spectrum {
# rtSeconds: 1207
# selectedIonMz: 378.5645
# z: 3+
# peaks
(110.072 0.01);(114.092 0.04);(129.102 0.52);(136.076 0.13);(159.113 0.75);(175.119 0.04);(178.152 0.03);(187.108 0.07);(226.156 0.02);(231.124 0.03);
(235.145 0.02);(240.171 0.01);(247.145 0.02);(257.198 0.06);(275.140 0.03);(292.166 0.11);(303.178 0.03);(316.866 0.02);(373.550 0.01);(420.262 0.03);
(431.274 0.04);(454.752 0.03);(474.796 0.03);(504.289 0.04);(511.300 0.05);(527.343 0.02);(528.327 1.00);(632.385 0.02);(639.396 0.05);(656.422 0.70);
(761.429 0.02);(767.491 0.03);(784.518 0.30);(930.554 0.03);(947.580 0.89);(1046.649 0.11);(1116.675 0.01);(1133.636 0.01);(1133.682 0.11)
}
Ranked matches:
  SVYKKPKQR [99%]
Molecular formula: C51H88N16O13 | Intensity explained: 83% | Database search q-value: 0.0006 | Observed mass: 1132.672 Da | Order taken from the database: none
Matched peaks: imm(Y) 136.08 | a2 159.11 | y1 175.12 | b2 187.11 | KP internal 226.16 | b4-NH3++ 231.12 | KK internal 257.20 | YK internal 292.17 | y2 303.18 | YKK internal 420.26 | y3 431.27 | y4-NH3 511.30 | y4 528.33 | y5-NH3 639.40 | y5 656.42 | y6-NH3 767.49 | y6 784.52 | y7-NH3 930.55 | y7 947.58 | y8 1046.65 | prec 1133.68

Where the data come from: Sample: Homo sapiens. HLA-I immunoprecipitation with W6/32 antibody, peptides eluted in 10% acetic acid, fractionated by RP-HPLC (odd/even pools), analysed on Ultimate 3000 RSLCnano with Fusion Lumos, C18 column, DDA, label-free. Experimental condition: strain: ECN90 beta-cell line; material: pancreatic beta cells; treatment: interferon-alpha; fraction: odd HPLC fractions pool. These are peptides measured without any protease digest.